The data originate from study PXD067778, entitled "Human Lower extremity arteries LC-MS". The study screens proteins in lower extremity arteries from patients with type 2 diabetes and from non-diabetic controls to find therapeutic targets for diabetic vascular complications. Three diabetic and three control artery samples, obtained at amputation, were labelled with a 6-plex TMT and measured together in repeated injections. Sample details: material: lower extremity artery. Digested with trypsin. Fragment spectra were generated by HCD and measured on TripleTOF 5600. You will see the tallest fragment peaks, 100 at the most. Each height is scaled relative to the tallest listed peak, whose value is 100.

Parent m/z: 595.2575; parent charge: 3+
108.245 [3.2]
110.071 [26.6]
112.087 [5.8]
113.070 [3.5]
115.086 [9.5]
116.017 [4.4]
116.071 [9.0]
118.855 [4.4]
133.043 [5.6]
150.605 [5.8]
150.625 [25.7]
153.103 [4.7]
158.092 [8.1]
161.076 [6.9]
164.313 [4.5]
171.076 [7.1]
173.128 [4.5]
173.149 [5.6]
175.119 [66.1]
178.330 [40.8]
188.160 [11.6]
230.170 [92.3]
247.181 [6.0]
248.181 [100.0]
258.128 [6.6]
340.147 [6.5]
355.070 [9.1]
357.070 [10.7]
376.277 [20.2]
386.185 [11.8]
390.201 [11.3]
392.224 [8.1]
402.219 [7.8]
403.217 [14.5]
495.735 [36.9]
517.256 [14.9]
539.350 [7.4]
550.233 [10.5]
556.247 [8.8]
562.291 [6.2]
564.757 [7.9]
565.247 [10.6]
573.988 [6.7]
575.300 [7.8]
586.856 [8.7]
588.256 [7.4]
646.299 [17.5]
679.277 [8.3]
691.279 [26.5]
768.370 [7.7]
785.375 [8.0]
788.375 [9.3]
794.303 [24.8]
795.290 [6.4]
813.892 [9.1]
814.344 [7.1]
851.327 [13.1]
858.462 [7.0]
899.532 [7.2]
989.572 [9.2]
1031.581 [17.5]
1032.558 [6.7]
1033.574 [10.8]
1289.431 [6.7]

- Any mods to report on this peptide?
  Yes. Reportable: a TMT 6/10/11-plex tag on the N-terminus, carbamidomethylation on C1 and carbamidomethylation on C2.

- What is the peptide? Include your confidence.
  [+229.1629]-C[+57.0215]C[+57.0215]EDGMRENPMR (0.99)

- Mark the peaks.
  R-NH3 immonium (112.087), C(cam) immonium (133.043), y1-NH3 (158.092), y1 (175.119), tag ion (230.170), y3-NH3 (386.185), b1 (390.201), y3 (403.217), y8 2+ (495.735), y4 (517.256), b2 (550.233), y5 (646.299), b3 (679.277), b9 2+ (691.279), y6-NH3 (785.375), b4 (794.303), b5 (851.327)

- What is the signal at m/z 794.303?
  m/z 794.303 corresponds to b4, i.e. the first 4 residues (CCED), charge 1+.

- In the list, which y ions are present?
  y1, y3, y4, y5 and y8.